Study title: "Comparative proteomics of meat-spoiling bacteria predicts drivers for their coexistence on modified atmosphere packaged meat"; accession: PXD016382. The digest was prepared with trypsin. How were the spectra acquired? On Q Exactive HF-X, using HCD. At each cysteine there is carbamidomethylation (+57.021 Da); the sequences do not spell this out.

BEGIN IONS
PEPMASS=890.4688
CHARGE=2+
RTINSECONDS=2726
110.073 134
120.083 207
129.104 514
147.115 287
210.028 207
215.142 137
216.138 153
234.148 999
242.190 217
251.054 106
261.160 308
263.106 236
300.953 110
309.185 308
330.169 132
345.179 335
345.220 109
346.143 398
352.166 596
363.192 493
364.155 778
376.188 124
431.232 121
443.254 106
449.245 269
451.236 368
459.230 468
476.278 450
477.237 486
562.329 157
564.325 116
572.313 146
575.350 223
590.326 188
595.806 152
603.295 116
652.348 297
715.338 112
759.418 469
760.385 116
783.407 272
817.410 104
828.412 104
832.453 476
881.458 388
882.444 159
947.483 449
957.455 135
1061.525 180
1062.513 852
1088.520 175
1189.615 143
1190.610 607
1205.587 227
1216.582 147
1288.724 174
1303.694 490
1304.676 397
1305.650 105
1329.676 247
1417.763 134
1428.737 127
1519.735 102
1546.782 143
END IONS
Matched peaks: {"234.148": "y2", "1062.513": "y10", "364.155": "b3", "1190.610": "y11", "129.104": "y1-H2O", "363.192": "y3", "1303.694": "y12", "477.237": "b4", "832.453": "y8", "759.418": "y14++", "459.230": "b4-H2O", "476.278": "y4", "947.483": "y9", "346.143": "b3-H2O", "881.458": "parent-H2O++", "345.179": "y3-H2O", "652.348": "y12++", "147.115": "y1", "449.245": "a4", "263.106": "b2", "1205.587": "b11", "575.350": "y5", "242.190": "internal LK", "120.083": "immonium F", "590.326": "b5", "562.329": "a5", "216.138": "y2-H2O", "595.806": "y11++", "572.313": "b5-H2O", "1546.782": "b14", "215.142": "internal TI", "330.169": "internal DTI", "603.295": "b11++", "443.254": "internal DTIL", "817.410": "b15++"}
Suggested sequence: FDTILKDN[Deamidated]GAEVIESK, almost certain
PTMs: deamidation on N8
Formula: C78H126N18O29
Theoretical neutral mass: 1778.8938 Da
Mass error: +16.4 ppm
Explained intensity: 69%
Backbone bonds with an ion: 12 of 15
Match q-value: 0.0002
Protein: Small ribosomal subunit protein bS6 (rpsF, A0A2R8A4M3)
Protein's organism: Carnobacterium divergens
Stretches of unproven order: F1-D2, G9-E11